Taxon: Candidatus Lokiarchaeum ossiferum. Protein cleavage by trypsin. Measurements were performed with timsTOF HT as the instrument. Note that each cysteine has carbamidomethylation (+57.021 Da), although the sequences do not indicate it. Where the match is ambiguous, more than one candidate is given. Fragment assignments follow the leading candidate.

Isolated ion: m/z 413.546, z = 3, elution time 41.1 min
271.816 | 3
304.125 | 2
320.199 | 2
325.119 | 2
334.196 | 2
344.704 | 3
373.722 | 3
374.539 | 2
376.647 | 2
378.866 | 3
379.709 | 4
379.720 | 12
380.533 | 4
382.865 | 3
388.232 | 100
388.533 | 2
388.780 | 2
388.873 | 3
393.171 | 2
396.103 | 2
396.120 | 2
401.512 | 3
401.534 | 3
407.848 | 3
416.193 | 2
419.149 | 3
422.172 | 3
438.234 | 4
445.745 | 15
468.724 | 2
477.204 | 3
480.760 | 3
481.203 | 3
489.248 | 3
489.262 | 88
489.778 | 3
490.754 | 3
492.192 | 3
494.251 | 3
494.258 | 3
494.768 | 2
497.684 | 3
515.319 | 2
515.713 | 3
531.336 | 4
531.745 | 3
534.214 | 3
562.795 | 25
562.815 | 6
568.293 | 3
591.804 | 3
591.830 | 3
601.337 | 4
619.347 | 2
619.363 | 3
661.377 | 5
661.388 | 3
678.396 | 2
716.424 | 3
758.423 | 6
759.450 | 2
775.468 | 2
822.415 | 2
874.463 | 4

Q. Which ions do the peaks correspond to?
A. y4 = 531.336 | y6^2+ +PF = 388.232 | y7^2+ +D = 445.745 | y8^2+ +S = 489.262 | y9^2+ +F = 562.795 | y5-NH3 = 661.377 | y6-NH3^2+ = 379.720

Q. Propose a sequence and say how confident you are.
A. GGFSDPFSLRR - secure, 99%

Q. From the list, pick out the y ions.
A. y4, y6, y7, y8 and y9.

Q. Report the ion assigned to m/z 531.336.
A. m/z 531.336 is assigned as y4, that is, the last 4 residues (SLRR), charge 1+.

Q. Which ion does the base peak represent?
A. m/z 388.232 is assigned as y6^2+, that is, the last 6 residues (PFSLRR), charge 2+.

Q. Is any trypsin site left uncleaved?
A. It contains 1, located after R10.